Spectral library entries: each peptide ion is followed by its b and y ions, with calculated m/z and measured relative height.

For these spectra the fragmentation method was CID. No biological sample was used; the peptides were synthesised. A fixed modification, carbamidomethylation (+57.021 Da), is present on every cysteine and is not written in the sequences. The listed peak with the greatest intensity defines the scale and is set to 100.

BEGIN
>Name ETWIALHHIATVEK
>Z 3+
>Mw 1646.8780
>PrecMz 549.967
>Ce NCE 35
231.098, 2 [b2+]
399.229, 14 [y7++]
417.177, 1 [b3+]
467.759, 23 [y8++]
476.271, 2 [y4+]
494.754, 1 [b8++]
524.301, 27 [y9++]
530.261, 2 [b4+]
547.309, 2 [y5+]
559.819, 100 [y10++]
616.362, 36 [y11++]
660.393, 4 [y6+]
709.401, 41 [y12++]
751.394, 8 [b13++]
759.925, 2 [y13++]
797.452, 3 [y7+]
END

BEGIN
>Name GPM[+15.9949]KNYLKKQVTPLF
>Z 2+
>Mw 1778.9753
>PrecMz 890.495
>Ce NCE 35
376.223, 45 [y3+]
477.271, 20 [y4+]
652.363, 15 [b11++]
702.887, 60 [b12++]
704.398, 10 [y6+]
707.318, 10 [b6+]
739.940, 10 [y12++]
751.413, 5 [b13++]
807.955, 100 [b14++]
813.458, 5 [y13++]
820.402, 20 [b7+]
832.493, 35 [y7+]
948.497, 15 [b8+]
960.588, 20 [y8+]
1073.672, 15 [y9+]
1076.592, 20 [b9+]
1204.651, 5 [b10+]
1236.735, 15 [y10+]
1303.719, 30 [b11+]
1350.778, 20 [y11+]
1404.767, 65 [b12+]
END

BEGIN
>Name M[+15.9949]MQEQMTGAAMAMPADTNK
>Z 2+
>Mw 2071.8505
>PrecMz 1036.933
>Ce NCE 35
362.203, 3 [y3+]
407.142, 2 [b3+]
477.230, 3 [y4+]
536.184, 3 [b4+]
548.267, 2 [y5+]
639.794, 2 [y13++]
645.320, 100 [y6+]
664.243, 5 [b5+]
769.344, 1 [y15++]
776.361, 35 [y7+]
795.283, 9 [b6+]
847.398, 26 [y8+]
896.331, 8 [b7+]
897.895, 6 [y17++]
953.353, 3 [b8+]
978.438, 32 [y9+]
1024.390, 10 [b9+]
1049.475, 21 [y10+]
1095.427, 13 [b10+]
1120.513, 7 [y11+]
1177.534, 28 [y12+]
1226.467, 17 [b11+]
1278.582, 25 [y13+]
1297.504, 29 [b12+]
1409.622, 12 [y14+]
1428.545, 68 [b13+]
1525.598, 2 [b14+]
1537.681, 7 [y15+]
1596.635, 2 [b15+]
1666.723, 4 [y16+]
1711.662, 3 [b16+]
1794.782, 2 [y17+]
1812.709, 3 [b17+]
1926.752, 1 [b18+]
END

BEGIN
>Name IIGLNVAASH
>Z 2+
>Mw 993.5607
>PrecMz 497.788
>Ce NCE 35
227.175, 19 [b2+]
243.109, 2 [y2+]
284.197, 6 [b3+]
314.146, 5 [y3+]
384.704, 1 [y8++]
385.183, 12 [y4+]
397.281, 5 [b4+]
441.246, 9 [y9++]
484.251, 6 [y5+]
511.324, 2 [b5+]
598.294, 19 [y6+]
610.392, 4 [b6+]
681.429, 3 [b7+]
711.378, 4 [y7+]
768.400, 100 [y8+]
881.484, 4 [y9+]
END

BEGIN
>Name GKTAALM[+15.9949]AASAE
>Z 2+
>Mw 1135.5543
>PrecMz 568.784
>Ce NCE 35
186.124, 5 [b2+]
219.098, 23 [y2+]
271.668, 2 [b6++]
287.171, 1 [b3+]
306.130, 28 [y3+]
345.186, 2 [b7++]
358.208, 18 [b4+]
377.167, 13 [y4+]
380.705, 12 [b8++]
416.223, 4 [b9++]
429.246, 37 [b5+]
448.204, 36 [y5+]
459.739, 16 [b10++]
495.258, 60 [b11++]
540.274, 20 [y11++]
542.330, 97 [b6+]
595.239, 82 [y6+]
689.365, 45 [b7+]
708.323, 43 [y7+]
760.402, 24 [b8+]
779.360, 17 [y8+]
831.439, 100 [b9+]
850.398, 6 [y9+]
918.471, 61 [b10+]
951.445, 11 [y10+]
989.508, 72 [b11+]
END

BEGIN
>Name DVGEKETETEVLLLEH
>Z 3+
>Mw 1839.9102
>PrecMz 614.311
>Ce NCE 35
215.103, 6 [b2+]
285.119, 12 [y2+]
312.689, 3 [y5++]
362.224, 5 [y6++]
380.180, 3 [b7++]
398.203, 47 [y3+]
401.167, 2 [b4+]
426.745, 2 [y7++]
444.701, 2 [b8++]
477.269, 8 [y8++]
495.225, 7 [b9++]
511.287, 69 [y4+]
529.262, 4 [b5+]
541.790, 5 [y9++]
559.746, 51 [b10++]
592.314, 9 [y10++]
624.372, 46 [y5+]
656.835, 18 [y11++]
658.304, 5 [b6+]
665.822, 100 [b12++]
720.883, 3 [y12++]
722.364, 88 [b13++]
723.440, 42 [y6+]
759.352, 3 [b7+]
778.906, 50 [b14++]
785.404, 2 [y13++]
813.915, 63 [y14++]
843.428, 15 [b15++]
852.483, 6 [y7+]
888.395, 10 [b8+]
953.530, 3 [y8+]
989.442, 3 [b9+]
1118.485, 13 [b10+]
1217.553, 5 [b11+]
END

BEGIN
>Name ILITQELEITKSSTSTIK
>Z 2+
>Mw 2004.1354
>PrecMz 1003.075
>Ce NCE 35
361.245, 3 [y3+]
441.307, 10 [b4+]
448.277, 6 [y4+]
533.311, 6 [y10++]
549.324, 10 [y5+]
569.366, 6 [b5+]
597.832, 6 [y11++]
636.356, 19 [y6+]
641.884, 6 [b11++]
654.374, 6 [y12++]
685.401, 19 [b12++]
698.408, 23 [b6+]
718.896, 13 [y13++]
723.388, 52 [y7+]
728.917, 6 [b13++]
779.440, 13 [b14++]
782.925, 26 [y14++]
811.492, 32 [b7+]
822.956, 13 [b15++]
833.449, 52 [y15++]
851.483, 42 [y8+]
873.480, 26 [b16++]
889.991, 65 [y16++]
930.022, 52 [b17++]
940.535, 84 [b8+]
946.533, 45 [y17++]
952.531, 100 [y9+]
1053.619, 35 [b9+]
1065.615, 58 [y10+]
1154.667, 19 [b10+]
1194.658, 52 [y11+]
1282.762, 10 [b11+]
1307.742, 71 [y12+]
1369.794, 16 [b12+]
1436.784, 45 [y13+]
1456.826, 6 [b13+]
1557.873, 6 [b14+]
1564.843, 16 [y14+]
1644.905, 6 [b15+]
1665.891, 16 [y15+]
1778.975, 6 [y16+]
1859.037, 6 [b17+]
END

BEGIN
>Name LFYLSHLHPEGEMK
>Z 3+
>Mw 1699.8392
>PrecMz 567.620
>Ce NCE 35
261.160, 6 [b2+]
278.153, 5 [y2+]
345.660, 3 [y6++]
424.223, 3 [b3+]
470.731, 1 [y8++]
506.274, 4 [b8++]
539.261, 4 [y9++]
582.777, 14 [y10++]
639.319, 15 [y11++]
690.313, 5 [y6+]
712.354, 17 [b12++]
720.851, 100 [y12++]
777.874, 2 [b13++]
794.385, 11 [y13++]
827.372, 2 [y7+]
1011.541, 2 [b8+]
END

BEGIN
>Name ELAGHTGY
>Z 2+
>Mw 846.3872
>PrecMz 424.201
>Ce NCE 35
182.081, 34 [y1+]
239.103, 13 [y2+]
243.134, 7 [b2+]
303.138, 73 [y6++]
314.171, 1 [b3+]
340.150, 11 [y3+]
477.209, 6 [y4+]
534.231, 100 [y5+]
605.268, 41 [y6+]
666.321, 3 [b7+]
718.352, 3 [y7+]
END

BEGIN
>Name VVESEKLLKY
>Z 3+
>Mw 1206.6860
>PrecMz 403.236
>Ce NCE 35
182.081, 2 [y1+]
199.144, 10 [b2+]
397.245, 1 [y6++]
423.260, 1 [y3+]
440.761, 5 [y7++]
505.282, 100 [y8++]
554.816, 24 [y9++]
END

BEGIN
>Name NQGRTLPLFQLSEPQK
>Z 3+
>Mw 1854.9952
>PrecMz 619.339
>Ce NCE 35
243.109, 4 [b2+]
275.171, 1 [y2+]
335.685, 3 [b6++]
372.224, 26 [y3+]
384.212, 5 [b7++]
415.224, 5 [y7++]
440.754, 17 [b8++]
456.231, 6 [b4+]
488.759, 29 [y8++]
501.267, 33 [y4+]
514.288, 46 [b9++]
545.301, 2 [y9++]
557.279, 4 [b5+]
578.317, 100 [b10++]
588.299, 90 [y5+]
593.827, 32 [y10++]
634.859, 58 [b11++]
650.369, 3 [y11++]
670.363, 33 [b6+]
678.375, 58 [b12++]
701.383, 53 [y6+]
742.896, 44 [b13++]
767.416, 2 [b7+]
778.943, 3 [y13++]
791.423, 5 [b14++]
807.454, 39 [y14++]
829.441, 37 [y7+]
855.452, 46 [b15++]
871.483, 3 [y15++]
880.500, 29 [b8+]
976.510, 11 [y8+]
1027.568, 12 [b9+]
1089.594, 2 [y9+]
1155.627, 2 [b10+]
1186.647, 4 [y10+]
END

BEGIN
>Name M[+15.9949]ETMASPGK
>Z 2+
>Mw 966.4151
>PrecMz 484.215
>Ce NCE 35
147.113, 8 [y1+]
277.085, 56 [b2+]
301.187, 89 [y3+]
346.176, 3 [y7++]
378.133, 11 [b3+]
388.219, 78 [y4+]
410.697, 11 [y8++]
459.256, 42 [y5+]
509.173, 6 [b4+]
580.211, 22 [b5+]
590.297, 47 [y6+]
667.243, 39 [b6+]
691.344, 100 [y7+]
764.295, 8 [b7+]
820.387, 11 [y8+]
821.317, 8 [b8+]
END